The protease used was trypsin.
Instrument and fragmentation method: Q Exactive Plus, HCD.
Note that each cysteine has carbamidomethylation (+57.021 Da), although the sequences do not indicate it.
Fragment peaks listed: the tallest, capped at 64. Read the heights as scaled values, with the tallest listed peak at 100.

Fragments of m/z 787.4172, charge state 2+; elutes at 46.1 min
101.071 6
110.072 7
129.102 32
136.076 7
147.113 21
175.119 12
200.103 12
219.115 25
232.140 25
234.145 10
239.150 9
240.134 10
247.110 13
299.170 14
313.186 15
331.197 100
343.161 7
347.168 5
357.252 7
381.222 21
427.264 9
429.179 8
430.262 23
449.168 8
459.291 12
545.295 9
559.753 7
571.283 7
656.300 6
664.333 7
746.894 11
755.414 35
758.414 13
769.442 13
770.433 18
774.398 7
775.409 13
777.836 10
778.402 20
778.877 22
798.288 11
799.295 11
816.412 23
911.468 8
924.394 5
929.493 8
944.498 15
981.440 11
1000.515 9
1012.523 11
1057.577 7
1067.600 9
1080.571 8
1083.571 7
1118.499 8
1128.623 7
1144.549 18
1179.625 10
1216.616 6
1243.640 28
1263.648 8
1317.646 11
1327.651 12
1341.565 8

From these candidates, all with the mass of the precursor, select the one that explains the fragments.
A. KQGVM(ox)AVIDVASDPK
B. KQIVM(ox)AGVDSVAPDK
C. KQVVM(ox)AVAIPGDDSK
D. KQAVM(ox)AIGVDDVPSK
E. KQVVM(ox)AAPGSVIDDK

Option D: KQAVM(ox)AIGVDDVPSK.

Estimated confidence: confident, 99%
Labelled peaks:
- imm(Q), 101.071
- y1-H2O, 129.102
- y1, 147.113
- internal-QA, 200.103
- internal-VM(ox)-CO, 219.115
- y2, 234.145
- b2-H2O, 239.150
- b2-NH3, 240.134
- internal-VM(ox), 247.110
- internal-QAV, 299.170
- y3-H2O, 313.186
- y3, 331.197
- b4, 427.264
- y4, 430.262
- y5, 545.295
- prec-CH4SO++, 755.414
- b7, 758.414
- prec-H2O++, 778.402
- y8, 816.412
- y9-H2O, 911.468
- y9, 929.493
- y10, 1000.515
- b10-NH3, 1012.523
- b11-CH4SO, 1080.571
- y11-CH4SO, 1083.571
- b11, 1144.549
- b12, 1243.640
- y13, 1317.646